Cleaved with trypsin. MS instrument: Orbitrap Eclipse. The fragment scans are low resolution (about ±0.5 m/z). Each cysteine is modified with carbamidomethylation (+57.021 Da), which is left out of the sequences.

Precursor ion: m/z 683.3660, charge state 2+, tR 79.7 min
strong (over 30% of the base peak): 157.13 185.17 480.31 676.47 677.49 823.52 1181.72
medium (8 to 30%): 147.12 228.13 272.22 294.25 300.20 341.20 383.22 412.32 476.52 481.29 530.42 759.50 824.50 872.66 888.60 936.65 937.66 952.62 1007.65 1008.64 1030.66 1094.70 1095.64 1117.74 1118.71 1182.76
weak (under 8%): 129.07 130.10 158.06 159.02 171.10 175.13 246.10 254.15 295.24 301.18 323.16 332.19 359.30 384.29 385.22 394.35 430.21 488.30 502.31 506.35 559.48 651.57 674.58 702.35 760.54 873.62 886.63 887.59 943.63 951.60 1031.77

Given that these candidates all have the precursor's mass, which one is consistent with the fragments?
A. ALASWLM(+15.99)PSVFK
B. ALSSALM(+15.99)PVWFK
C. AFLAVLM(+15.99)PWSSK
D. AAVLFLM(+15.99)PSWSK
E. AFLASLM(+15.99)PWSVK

B
Matched fragment ions of the b and y series: 6 for A, 15 for B, 3 for C, 3 for D and 3 for E.

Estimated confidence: confident
Peak identities: 130.10 y1-NH3 | 147.12 y1 | 157.13 a2 | 185.17 b2 | 254.15 b3-H2O | 272.22 b3 | 294.25 y2 | 341.20 b4-H2O | 359.30 b4 | 412.32 b5-H2O | 430.21 b5 | 480.31 y3 | 481.29 y3 isotope | 674.58 parent-H2O++ | 676.47 y5 | 677.49 y5 isotope | 759.50 a8 | 823.52 y6 | 824.50 y6 isotope | 886.63 b9 | 936.65 y7 | 937.66 y7 isotope | 1007.65 y8 | 1008.64 y8 isotope | 1094.70 y9 | 1095.64 y9 isotope | 1181.72 y10 | 1182.76 y10 isotope